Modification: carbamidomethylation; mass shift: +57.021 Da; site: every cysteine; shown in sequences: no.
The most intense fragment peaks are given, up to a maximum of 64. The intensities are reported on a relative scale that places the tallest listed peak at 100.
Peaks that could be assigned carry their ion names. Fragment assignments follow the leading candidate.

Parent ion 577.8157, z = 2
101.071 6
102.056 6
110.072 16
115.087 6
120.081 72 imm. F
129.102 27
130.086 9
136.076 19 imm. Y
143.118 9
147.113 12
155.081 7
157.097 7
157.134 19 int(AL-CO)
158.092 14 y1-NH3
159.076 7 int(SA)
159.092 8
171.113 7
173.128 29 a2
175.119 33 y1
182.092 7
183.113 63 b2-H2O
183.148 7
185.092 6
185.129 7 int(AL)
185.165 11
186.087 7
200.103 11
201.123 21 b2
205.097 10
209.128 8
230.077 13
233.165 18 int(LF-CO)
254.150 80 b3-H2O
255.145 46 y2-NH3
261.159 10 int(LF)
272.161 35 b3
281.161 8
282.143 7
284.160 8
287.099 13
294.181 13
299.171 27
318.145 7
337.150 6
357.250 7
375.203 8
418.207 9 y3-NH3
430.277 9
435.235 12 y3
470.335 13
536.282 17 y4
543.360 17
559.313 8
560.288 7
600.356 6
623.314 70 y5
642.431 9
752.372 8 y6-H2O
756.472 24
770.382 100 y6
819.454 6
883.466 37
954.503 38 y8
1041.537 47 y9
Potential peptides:
1. ISALFSTYPR - very strong
Modifications: none | Calculated monoisotopic mass: 1153.6132 Da | Precursor mass error: +3.2 ppm | Bond coverage: 8 of 9 | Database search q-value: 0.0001 | From protein: Fe-S cluster assembly protein dre2 (dre2, Q871G3) | Residues: 44-53 | Taxon: Neurospora crassa | Residues whose order the peaks leave open: Y8-P9

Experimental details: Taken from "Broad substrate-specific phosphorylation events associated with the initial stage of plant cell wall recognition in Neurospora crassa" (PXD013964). The biological material was derived from Neurospora crassa. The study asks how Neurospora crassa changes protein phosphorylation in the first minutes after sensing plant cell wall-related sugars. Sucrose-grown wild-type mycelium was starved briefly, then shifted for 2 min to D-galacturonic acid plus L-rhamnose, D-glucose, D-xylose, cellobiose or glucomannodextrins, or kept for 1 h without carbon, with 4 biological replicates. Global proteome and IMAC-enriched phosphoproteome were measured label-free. The protease here was trypsin. The mass spectrometer used for acquisition was Q Exactive.